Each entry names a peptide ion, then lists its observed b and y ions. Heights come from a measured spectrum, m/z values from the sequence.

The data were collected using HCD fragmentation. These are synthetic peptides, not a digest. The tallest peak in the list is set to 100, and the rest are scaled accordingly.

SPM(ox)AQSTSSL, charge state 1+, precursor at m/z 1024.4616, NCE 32
185.092[12] [b2]
219.134[6] [y2]
306.166[4] [y3]
332.127[29] [b3]
403.165[83] [b4]
494.246[5] [y5]
531.223[100] [b5]
618.255[36] [b6]
622.304[12] [y6]
693.341[8] [y7]
719.303[8] [b7]
806.335[6] [b8]
893.367[7] [b9]
937.430[8] [y9]

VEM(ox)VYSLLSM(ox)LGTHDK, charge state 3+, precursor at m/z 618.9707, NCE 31
147.113[38] [y1]
229.118[49] [b2]
376.154[52] [b3]
399.199[13] [y3]
409.197[8] [y7²⁺]
452.713[30] [y8²⁺]
475.222[12] [b4]
500.246[22] [y4]
509.255[13] [y9²⁺]
557.268[62] [y5]
609.313[28] [y11²⁺]
670.352[43] [y6]
690.845[57] [y12²⁺]
740.379[30] [y13²⁺]
813.897[31] [y14²⁺]
817.387[26] [y7]
838.401[8] [b7]
878.418[28] [y15²⁺]
904.419[100] [y8]
1017.503[52] [y9]
1130.587[10] [y10]
1217.620[27] [y11]

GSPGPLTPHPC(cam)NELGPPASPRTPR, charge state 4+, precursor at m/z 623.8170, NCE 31
145.061[6] [b2]
175.119[4] [y1]
242.114[3] [b3]
272.172[3] [y2]
299.135[8] [b4]
326.854[2] [y9³⁺]
441.251[3] [y8²⁺]
489.778[11] [y9²⁺]
518.288[38] [y10²⁺]
550.279[81] [y15³⁺]
574.830[28] [y11²⁺]
595.965[27] [y16³⁺]
628.316[54] [y17³⁺]
639.352[7] [y12²⁺]
661.999[34] [y18³⁺]
696.373[25] [y13²⁺]
699.693[15] [y19³⁺]
729.346[1] [b14²⁺]
732.044[70] [y20³⁺]
751.052[100] [y21³⁺]
776.388[16] [y14²⁺]
783.402[17] [y22³⁺]
824.915[79] [y15²⁺]
893.444[6] [y16²⁺]
941.971[52] [y17²⁺]
992.495[10] [y18²⁺]
1049.036[4] [y19²⁺]

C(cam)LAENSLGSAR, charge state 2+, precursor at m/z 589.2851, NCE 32
175.119[6] [y1]
274.122[34] [b2]
333.188[3] [y3]
345.159[26] [b3]
390.210[16] [y4]
474.202[3] [b4]
503.294[10] [y5]
590.326[17] [y6]
704.369[33] [y7]
833.411[37] [y8]
904.448[100] [y9]
1017.532[7] [y10]

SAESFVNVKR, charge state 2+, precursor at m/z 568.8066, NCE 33
159.076[59] [b2]
175.119[25] [y1]
288.119[20] [b3]
303.214[11] [y2]
308.200[5] [y5²⁺]
375.151[5] [b4]
381.735[6] [y6²⁺]
402.282[9] [y3]
425.251[18] [y7²⁺]
489.772[17] [y8²⁺]
516.325[47] [y4]
525.291[9] [y9²⁺]
615.394[63] [y5]
762.462[54] [y6]
849.494[100] [y7]
978.537[51] [y8]
1049.574[2] [y9]

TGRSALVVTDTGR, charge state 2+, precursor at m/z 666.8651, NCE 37
159.076[6] [b2]
175.119[20] [y1]
232.140[3] [y2]
315.178[14] [b3]
333.188[100] [y3]
392.737[1] [b8²⁺]
402.210[3] [b4]
448.215[4] [y4]
473.247[3] [b5]
549.263[9] [y5]
551.299[3] [b11²⁺]
586.331[8] [b6]
587.831[3] [y11²⁺]
616.341[4] [y12²⁺]
648.331[20] [y6]
685.399[18] [b7]
747.400[21] [y7]
784.468[12] [b8]
860.484[14] [y8]
885.515[6] [b9]
931.521[12] [y9]
1000.542[65] [b10]
1018.553[21] [y10]
1101.590[1] [b11]
1158.611[4] [b12]